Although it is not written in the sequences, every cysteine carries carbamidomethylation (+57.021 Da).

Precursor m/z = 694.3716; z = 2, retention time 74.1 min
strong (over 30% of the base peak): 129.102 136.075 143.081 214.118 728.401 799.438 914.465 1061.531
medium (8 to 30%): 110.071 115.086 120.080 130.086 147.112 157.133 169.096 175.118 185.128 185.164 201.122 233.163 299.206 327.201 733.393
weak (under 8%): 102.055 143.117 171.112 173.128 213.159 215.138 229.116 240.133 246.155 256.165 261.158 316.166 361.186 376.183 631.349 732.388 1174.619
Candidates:
#1 AAALFN[+0.9840]APASQVAR, probability 99%
Molecular formula: C61H98N18O19 | Intensity explained: 76% | Bonds covered: 9 of 13 | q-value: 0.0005 | Precursor neutral mass: 1386.729 Da
Matched peaks: 175.118 [y(1)] | 246.155 [y(2)] | 631.349 [y(6)] | 728.401 [y(7)] | 799.438 [y(8)] | 914.465 [y(9)] | 1061.531 [y(10)] | 1174.619 [y(11)] | 143.081 [b(2)] | 214.118 [b(3)] | 327.201 [b(4)] | 115.086 [a(2)] | 299.206 [a(4)] | 143.117 [internal VA-CO] | 157.133 [internal AL-CO] | 169.096 [internal AP] | 171.112 [internal VA] | 185.128 [internal AL] | 233.163 [internal LF-CO] | 240.133 [internal APA] | 256.165 [internal AAL] | 261.158 [internal LF] | 376.183 [internal LFN[+0.9840]] | 120.080 [imm(F)]

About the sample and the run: Palaeoproteomic analysis of dental calculus from premodern commoners buried in an urban cemetery, used to identify dietary proteins and assess the accessibility of food items. Calculus from each individual was extracted separately, and EDTA and pellet fractions were analysed by LC-MS/MS alongside bone collagen stable isotope analysis. Sample details: organism: Homo sapiens; material: dental calculus (archaeological). The peptides come from proteins digested with trypsin. Acquisition details: instrument Q Exactive Plus, fragmentation HCD.